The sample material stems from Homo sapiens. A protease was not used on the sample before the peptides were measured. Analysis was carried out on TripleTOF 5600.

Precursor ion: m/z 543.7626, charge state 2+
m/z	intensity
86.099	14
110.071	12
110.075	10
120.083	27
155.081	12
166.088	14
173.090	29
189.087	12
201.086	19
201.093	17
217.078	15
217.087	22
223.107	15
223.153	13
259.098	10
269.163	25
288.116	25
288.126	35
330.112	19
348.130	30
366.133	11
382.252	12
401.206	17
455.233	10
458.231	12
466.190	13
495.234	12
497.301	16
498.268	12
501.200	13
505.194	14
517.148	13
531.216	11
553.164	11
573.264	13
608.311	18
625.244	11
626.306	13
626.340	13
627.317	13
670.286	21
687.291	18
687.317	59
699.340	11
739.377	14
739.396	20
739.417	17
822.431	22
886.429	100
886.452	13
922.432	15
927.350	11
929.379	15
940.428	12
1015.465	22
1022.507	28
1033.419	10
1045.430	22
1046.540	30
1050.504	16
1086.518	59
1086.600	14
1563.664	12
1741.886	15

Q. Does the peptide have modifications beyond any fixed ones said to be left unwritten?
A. Yes, it is modified: oxidation on M3.

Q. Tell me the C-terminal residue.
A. L/I (leucine or isoleucine).

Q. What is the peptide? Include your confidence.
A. AEM[Oxidation]LEDLHI (0.99)

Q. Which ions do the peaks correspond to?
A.
ion	m/z
imm. L/I	86.10
imm. H	110.07
a2	173.09
b2	201.09
y2	269.16
b3-H2O	330.11
y3	382.25
M[Oxidation]LED internal	505.19
y5-H2O	608.31
y5	626.31
y6	739.40
y7-CH4SO	822.43
y7	886.43
y8	1015.47

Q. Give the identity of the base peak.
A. m/z 886.429 = y7; the last 7 residues (MLEDLHI), charge 1+.

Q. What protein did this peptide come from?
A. 60S ribosomal export protein NMD3 (NMD3, Q96D46), residues 481 to 489.

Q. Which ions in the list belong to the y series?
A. y2, y3, y5, y6, y7 and y8.

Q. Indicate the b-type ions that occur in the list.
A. b2.